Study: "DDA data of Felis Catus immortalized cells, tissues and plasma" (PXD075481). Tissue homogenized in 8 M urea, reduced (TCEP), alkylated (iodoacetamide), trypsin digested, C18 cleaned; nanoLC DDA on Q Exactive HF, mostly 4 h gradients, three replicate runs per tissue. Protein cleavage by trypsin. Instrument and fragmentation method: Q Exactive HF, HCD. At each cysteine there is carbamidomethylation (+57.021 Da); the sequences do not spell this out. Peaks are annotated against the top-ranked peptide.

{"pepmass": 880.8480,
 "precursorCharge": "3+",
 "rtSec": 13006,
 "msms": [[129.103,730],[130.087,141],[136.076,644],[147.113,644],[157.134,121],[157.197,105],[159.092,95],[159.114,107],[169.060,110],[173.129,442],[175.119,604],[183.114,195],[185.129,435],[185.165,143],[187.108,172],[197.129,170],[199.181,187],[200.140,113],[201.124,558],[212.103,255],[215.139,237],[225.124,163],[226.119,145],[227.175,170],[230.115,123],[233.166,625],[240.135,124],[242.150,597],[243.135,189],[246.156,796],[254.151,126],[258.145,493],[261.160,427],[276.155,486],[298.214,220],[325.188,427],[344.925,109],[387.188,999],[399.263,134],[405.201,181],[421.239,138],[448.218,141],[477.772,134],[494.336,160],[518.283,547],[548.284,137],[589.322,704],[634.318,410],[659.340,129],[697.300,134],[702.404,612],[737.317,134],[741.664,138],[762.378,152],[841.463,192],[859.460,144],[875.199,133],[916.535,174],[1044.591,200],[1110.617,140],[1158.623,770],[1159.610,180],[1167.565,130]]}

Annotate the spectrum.
147.11 [y1]; 276.16 [y2]; 405.20 [y3]; 518.28 [y4]; 589.32 [y5]; 702.40 [y6]; 916.54 [y8]; 1044.59 [y9]; 261.16 [b2]; 859.46 [b8]; 1158.62 [b11]; 129.10 [y1-H2O]; 130.09 [y1-NH3]; 258.15 [y2-H2O]; 387.19 [y3-H2O]; 841.46 [b8-H2O]; 233.17 [a2]; 157.13 [int(LA-CO)]; 173.13 [int(LS-CO)]; 183.11 [int(LS-H2O)]; 185.13 [int(LA)]; 197.13 [int(TI-H2O)]; 199.18 [int(IL-CO)]; 201.12 [int(LS)]; 212.10 [int(QT-H2O)]; 215.14 [int(TI)]; 225.12 [int(LE-H2O)]; 227.18 [int(IL)]; 230.12 [int(QT)]; 242.15 [int(QL)]; 243.14 [int(LE)]; 298.21 [int(ILA)]; 399.26 [int(TILA)]

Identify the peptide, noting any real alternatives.
1) FLVGNQLSLADVILLQTILALEEK [99%]

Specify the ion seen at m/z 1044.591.
The peak at m/z 1044.591 is assigned to y9, which represents the last 9 residues (QTILALEEK), charge 1+.

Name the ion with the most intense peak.
The peak at m/z 387.188 is assigned to y3-H2O, which represents the last 3 residues (EEK), charge 1+ after loss of water.

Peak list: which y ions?
y1, y2, y3, y4, y5, y6, y8 and y9.